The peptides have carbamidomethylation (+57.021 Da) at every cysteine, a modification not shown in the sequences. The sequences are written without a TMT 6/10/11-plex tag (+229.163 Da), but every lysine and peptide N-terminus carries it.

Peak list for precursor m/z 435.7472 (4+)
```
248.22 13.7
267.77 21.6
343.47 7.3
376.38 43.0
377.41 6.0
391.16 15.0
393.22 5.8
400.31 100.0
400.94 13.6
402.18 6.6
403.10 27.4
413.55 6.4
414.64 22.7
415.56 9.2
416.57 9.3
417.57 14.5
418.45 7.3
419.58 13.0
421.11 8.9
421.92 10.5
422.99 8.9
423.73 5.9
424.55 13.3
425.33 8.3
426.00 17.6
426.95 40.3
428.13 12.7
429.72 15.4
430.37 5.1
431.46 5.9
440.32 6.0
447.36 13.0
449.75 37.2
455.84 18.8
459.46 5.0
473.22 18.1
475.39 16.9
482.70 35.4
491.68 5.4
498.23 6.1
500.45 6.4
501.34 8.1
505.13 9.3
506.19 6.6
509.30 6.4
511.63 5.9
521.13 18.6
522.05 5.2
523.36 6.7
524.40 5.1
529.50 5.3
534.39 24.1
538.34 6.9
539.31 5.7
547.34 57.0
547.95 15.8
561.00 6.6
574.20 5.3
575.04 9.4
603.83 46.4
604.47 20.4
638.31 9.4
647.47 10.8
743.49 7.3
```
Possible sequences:
- RDAFTDSAISAK (prob. 0.98)
Modifications: only the fixed ones; Monoisotopic mass: 1738.9619 Da; Intensity explained: 22%; Bond coverage: 5 of 11; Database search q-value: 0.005; Measured neutral mass: 1738.960 Da; Order taken from the database: R1-D2, A3-A8
Peaks accounted for:
376.38	y1
377.41	y1 M+1
430.37	y2-NH3
447.36	y2
501.34	b2
534.39	y3
547.34	b8²⁺
603.83	b9²⁺
647.47	y4 or b10²⁺

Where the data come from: In terms of species, the sample is from Homo sapiens. Protein cleavage by trypsin. Mass spectrometer Orbitrap Fusion Lumos, fragmentation CID. Expect fragment mass errors of up to 0.5 m/z.